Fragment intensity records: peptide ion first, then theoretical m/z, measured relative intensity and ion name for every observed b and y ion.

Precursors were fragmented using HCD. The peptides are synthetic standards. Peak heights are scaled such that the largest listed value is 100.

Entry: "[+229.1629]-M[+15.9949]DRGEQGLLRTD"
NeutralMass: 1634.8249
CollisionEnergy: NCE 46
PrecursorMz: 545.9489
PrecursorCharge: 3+
peaks:
  134.045: 16.5  # y1
  235.092: 35.1  # y2
  391.194: 23.7  # y3
  504.278: 55.7  # y4
  510.243: 12.4  # b7++
  572.807: 43.3  # y10++
  617.362: 27.8  # y5
  630.321: 40.2  # y11++
  674.383: 100.0  # y6
  802.442: 48.5  # y7
  931.484: 12.4  # y8
  988.506: 59.8  # y9

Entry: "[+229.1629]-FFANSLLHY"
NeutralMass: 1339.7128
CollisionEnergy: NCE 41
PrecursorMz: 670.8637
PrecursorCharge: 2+
peaks:
  182.081: 4.0  # y1
  319.140: 39.0  # y2
  377.239: 18.0  # b1
  524.307: 22.0  # b2
  595.344: 28.0  # b3
  709.387: 59.0  # b4
  796.419: 100.0  # b5
  909.503: 41.0  # b6
  1022.587: 8.0  # b7

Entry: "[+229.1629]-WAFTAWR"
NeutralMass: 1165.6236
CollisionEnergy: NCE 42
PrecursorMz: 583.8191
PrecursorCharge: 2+
peaks:
  175.119: 100.0  # y1
  361.198: 13.0  # y2
  416.250: 38.0  # b1
  432.235: 10.0  # y3
  487.287: 54.0  # b2
  533.283: 9.0  # y4
  634.355: 42.0  # b3
  680.352: 12.0  # y5
  735.403: 48.0  # b4
  751.389: 29.0  # y6
  806.440: 23.0  # b5

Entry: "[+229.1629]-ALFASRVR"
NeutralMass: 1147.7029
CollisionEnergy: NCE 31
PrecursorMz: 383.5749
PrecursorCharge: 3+
peaks:
  175.119: 40.0  # y1
  215.648: 2.0  # y3++
  259.164: 4.0  # y4++
  274.187: 14.0  # y2
  294.682: 5.0  # y5++
  301.207: 34.0  # b1
  368.217: 8.0  # y6++
  414.291: 100.0  # b2
  424.759: 23.0  # y7++
  430.288: 2.0  # y3
  438.269: 37.0  # b6++
  487.803: 9.0  # b7++
  517.320: 6.0  # y4
  561.360: 54.0  # b3
  588.358: 8.0  # y5
  632.397: 12.0  # b4
  735.426: 8.0  # y6
  848.510: 3.0  # y7

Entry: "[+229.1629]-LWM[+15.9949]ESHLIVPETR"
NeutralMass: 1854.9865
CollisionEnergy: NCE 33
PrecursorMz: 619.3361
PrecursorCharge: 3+
peaks:
  175.119: 20.9  # y1
  276.167: 46.5  # y2
  343.254: 9.3  # b1
  482.782: 14.0  # y8++
  502.262: 72.1  # y4
  515.255: 72.1  # b6++
  526.298: 14.0  # y9++
  529.334: 7.0  # b2
  571.797: 46.5  # b7++
  601.330: 55.8  # y5
  628.339: 25.6  # b8++
  676.369: 7.0  # b3
  677.873: 14.0  # b9++
  714.414: 100.0  # y6
  805.412: 11.6  # b4
  827.499: 44.2  # y7
  892.444: 20.9  # b5
  964.557: 4.7  # y8